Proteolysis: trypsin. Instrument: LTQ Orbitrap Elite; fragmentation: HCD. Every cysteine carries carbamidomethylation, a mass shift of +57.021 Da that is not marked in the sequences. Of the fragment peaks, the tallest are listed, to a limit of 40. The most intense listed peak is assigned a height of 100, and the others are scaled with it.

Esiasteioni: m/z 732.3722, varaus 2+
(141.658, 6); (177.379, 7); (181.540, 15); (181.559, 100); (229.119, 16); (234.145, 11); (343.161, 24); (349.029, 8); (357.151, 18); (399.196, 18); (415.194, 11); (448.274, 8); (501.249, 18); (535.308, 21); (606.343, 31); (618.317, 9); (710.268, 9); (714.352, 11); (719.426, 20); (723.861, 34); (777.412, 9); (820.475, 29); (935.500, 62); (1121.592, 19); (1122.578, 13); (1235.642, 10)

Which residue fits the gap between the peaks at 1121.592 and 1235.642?
The step is 114.050; asparagine (N) has residue mass 114.043 and matches it.

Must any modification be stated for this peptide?
Modifications to report: none.

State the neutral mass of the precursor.
A neutral mass of 1462.730 Da follows from (m/z − 1.00728) × 2.

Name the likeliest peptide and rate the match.
LDNWDTLASTLSK
P(correct): 99%

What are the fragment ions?
935.500 is y9; 723.861 is parent-NH3²⁺; 606.343 is y6; 820.475 is y8; 343.161 is b3; 535.308 is y5; 719.426 is y7; 1121.592 is y10; 229.119 is b2; 234.145 is y2; 1235.642 is y11; 618.317 is y11²⁺; 448.274 is y4